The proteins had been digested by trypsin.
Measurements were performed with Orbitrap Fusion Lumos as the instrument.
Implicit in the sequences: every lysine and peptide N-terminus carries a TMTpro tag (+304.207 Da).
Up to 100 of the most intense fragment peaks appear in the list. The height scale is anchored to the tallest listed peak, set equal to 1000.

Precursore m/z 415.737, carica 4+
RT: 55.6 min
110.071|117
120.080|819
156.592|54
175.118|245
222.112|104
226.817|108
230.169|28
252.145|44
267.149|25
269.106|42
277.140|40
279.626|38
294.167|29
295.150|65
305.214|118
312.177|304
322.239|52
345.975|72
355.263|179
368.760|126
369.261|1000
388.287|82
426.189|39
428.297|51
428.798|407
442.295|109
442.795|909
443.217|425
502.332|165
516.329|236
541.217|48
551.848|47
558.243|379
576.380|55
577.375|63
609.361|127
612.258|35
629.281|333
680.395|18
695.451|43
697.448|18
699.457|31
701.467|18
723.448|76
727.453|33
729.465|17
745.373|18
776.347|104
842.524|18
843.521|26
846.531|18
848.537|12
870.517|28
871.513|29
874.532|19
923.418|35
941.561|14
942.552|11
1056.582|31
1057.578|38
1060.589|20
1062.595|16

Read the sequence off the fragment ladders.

The precursor, m/z 415.737 with charge state 4+, has neutral mass 1658.919 Da.

From a start of water plus a proton (19.018), the y ions read from the C-terminal end:
y1 175.118: +156.100 = R
y2 312.177: +137.059 = H
y3 443.217: +131.040 = M
y4 558.243: +115.026 = D
y5 629.281: +71.038 = A
y6 776.347: +147.066 = F
y7 923.418: +147.071 = F
Spacing between the final y ion and MH+: 736.51 = K(+304.21) with the terminal +304.21

KFFADMHR, calculated mass 1658.921 Da, is the peptide that was matched.

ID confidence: 99%
Peak identities: 110.071: immonium H; 120.080: immonium F; 156.592: y2++; 175.118: y1; 222.112: y3++; 269.106: internal MH; 279.626: y4++; 294.167: y2-H2O; 295.150: y2-NH3; 305.214: cleaved tag; 312.177: y2; 369.261: b1++; 426.189: y3-NH3; 442.795: b2++; 443.217: y3; 516.329: b3++; 541.217: y4-NH3; 551.848: b4++; 558.243: y4; 609.361: b5++; 612.258: y5-NH3; 629.281: y5; 776.347: y6; 923.418: y7